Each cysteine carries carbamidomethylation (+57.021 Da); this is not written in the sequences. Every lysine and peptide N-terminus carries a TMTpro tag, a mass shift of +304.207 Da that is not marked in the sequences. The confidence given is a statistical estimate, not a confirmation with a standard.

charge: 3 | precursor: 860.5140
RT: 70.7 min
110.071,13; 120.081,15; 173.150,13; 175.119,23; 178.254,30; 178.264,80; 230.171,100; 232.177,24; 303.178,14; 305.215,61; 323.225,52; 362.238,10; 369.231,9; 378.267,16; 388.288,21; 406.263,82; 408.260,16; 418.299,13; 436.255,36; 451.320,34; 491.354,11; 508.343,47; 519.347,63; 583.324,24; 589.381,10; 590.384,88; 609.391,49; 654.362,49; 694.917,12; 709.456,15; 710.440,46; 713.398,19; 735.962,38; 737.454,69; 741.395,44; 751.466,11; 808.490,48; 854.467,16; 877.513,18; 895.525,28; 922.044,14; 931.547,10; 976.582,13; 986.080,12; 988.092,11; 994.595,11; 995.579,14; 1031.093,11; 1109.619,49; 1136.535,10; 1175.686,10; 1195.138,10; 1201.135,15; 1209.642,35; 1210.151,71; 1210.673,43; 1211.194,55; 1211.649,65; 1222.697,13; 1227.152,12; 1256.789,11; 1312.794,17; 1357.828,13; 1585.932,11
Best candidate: TLAFASVDLTNKTTGK (0.99)
Monoisotopic mass: 2578.5152 Da
Precursor mass error: +1.9 ppm
Intensity explained: 47%
Bonds covered: 14 of 15
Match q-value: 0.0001
Taxon: Mus musculus
Precursor neutral mass: 2578.520 Da
Matched peaks:
y1	451.320
y2	508.343
y3	609.391
y4	710.440
y6	1256.789
y7	1357.828
y8++	735.962
y9	1585.932
y12++	922.044
y13++	995.579
y14++	1031.093
b1	406.263
b2	519.347
b3	590.384
b4	737.454
b5	808.490
b6	895.525
b7	994.595
b8	1109.619
b9	1222.697
b13++	986.080
b6-H2O	877.513
b7-H2O	976.582
a1	378.267
a2	491.354
a4	709.456
immonium F	120.081
whole tag	305.215

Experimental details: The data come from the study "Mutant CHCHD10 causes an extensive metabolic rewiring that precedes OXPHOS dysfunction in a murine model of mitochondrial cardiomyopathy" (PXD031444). This one is from Mus musculus. Recorded for this sample: material: heart. The sample was digested using trypsin. Acquired on Orbitrap Fusion Lumos with HCD.